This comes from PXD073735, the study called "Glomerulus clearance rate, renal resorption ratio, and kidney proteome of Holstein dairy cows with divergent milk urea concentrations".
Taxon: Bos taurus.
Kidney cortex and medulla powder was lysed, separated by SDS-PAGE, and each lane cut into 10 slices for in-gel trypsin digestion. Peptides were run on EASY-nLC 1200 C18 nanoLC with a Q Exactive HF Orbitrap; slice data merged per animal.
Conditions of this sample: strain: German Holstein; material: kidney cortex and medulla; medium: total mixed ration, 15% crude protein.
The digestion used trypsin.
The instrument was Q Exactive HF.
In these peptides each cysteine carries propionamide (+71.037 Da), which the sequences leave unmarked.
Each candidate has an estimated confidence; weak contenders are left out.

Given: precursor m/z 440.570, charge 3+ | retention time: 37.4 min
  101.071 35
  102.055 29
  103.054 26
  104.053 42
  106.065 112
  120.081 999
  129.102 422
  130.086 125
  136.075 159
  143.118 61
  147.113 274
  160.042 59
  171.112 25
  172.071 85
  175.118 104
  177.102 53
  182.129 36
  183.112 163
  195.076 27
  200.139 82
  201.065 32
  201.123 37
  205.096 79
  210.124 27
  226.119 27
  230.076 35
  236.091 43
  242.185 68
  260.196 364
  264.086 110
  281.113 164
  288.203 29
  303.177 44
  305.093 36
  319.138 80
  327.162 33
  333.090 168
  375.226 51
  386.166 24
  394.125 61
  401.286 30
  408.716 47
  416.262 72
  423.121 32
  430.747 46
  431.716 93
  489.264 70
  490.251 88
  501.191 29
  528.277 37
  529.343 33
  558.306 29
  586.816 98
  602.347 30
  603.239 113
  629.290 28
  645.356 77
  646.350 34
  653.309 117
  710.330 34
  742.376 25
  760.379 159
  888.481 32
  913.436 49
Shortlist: {"GNFLTEEQIIR": "99%"}
Molecular formula: C58H94N16O19 | Monoisotopic mass: 1318.6881 Da | Share of listed intensity explained: 25% | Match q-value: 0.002 | Taxon: Bos taurus | Measured neutral mass: 1318.688 Da
Peaks accounted for:
120.081	imm. F
175.118	y_1
172.071	b_2
319.138	b_3
101.071	imm. Q
529.343	y_4
888.481	y_7
401.286	y_3
102.055	imm. E
288.203	y_2